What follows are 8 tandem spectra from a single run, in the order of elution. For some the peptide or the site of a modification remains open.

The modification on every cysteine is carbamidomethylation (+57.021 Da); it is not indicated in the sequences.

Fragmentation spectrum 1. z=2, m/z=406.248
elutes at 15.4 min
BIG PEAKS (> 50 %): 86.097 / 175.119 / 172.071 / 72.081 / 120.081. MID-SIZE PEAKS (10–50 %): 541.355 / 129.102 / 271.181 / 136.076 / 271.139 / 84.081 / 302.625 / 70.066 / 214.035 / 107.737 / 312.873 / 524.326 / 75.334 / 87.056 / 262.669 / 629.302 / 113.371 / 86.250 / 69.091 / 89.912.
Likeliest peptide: unassigned

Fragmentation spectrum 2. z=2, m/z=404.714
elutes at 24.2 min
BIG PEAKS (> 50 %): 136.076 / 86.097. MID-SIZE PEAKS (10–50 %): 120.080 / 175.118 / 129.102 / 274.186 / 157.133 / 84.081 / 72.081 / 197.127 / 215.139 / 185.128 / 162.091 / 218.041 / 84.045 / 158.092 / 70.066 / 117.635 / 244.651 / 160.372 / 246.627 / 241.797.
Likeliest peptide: no confident match

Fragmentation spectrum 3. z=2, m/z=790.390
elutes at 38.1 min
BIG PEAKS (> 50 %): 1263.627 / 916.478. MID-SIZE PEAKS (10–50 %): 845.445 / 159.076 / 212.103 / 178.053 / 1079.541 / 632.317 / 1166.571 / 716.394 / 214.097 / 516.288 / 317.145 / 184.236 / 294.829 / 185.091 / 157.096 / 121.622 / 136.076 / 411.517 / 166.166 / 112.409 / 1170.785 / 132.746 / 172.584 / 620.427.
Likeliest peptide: CRTITAVNGTEAMR
Certainty: speculative
Marked peaks: 317.145: b(2) | 632.317: b(5) | 916.478: b(8) | 1263.627: y(12)

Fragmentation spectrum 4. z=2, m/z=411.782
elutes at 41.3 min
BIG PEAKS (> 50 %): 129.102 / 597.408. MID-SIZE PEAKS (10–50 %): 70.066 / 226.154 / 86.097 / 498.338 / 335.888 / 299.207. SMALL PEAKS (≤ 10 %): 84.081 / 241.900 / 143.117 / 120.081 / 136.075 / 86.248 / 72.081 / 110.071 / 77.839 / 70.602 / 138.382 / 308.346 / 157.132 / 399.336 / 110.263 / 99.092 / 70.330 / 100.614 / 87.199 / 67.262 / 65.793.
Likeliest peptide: no reliable match

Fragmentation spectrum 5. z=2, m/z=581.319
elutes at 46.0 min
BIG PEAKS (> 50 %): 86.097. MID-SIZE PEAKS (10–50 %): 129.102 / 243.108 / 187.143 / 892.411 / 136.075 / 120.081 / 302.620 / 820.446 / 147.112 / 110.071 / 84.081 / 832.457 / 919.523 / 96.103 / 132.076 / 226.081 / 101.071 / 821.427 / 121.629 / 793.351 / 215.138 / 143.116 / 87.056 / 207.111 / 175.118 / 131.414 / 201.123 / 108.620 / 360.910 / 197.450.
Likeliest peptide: unidentified

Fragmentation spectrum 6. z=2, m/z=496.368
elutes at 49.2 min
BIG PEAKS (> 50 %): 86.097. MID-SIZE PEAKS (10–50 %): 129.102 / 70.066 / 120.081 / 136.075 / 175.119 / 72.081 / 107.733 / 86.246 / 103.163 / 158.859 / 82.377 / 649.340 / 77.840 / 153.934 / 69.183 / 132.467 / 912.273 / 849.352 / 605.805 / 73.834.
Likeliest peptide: unknown

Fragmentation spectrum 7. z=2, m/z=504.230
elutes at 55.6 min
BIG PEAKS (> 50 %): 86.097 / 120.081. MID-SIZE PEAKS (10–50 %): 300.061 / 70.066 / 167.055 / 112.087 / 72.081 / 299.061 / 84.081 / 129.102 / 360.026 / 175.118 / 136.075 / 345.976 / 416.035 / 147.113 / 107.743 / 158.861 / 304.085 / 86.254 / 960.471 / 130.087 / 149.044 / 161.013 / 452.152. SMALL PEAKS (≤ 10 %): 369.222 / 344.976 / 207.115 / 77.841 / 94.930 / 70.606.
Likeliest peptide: unassigned

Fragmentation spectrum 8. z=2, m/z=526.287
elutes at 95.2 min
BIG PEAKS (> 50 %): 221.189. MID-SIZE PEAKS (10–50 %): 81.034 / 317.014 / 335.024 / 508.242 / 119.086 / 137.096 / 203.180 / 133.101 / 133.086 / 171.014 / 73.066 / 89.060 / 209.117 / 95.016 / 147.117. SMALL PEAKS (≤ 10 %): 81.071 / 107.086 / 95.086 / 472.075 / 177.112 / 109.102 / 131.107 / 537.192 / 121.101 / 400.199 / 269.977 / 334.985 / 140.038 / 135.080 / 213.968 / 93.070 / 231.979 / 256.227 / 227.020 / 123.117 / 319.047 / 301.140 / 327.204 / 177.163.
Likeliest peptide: no confident match

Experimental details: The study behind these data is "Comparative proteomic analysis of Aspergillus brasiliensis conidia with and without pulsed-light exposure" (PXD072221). The biological source of the sample is Aspergillus brasiliensis CBS 101740. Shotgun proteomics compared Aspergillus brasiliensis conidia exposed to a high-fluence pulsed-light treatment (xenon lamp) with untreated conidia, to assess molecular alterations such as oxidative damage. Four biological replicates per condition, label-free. Proteins were subjected to digestion with trypsin. Note that the instrument was Q Exactive HF.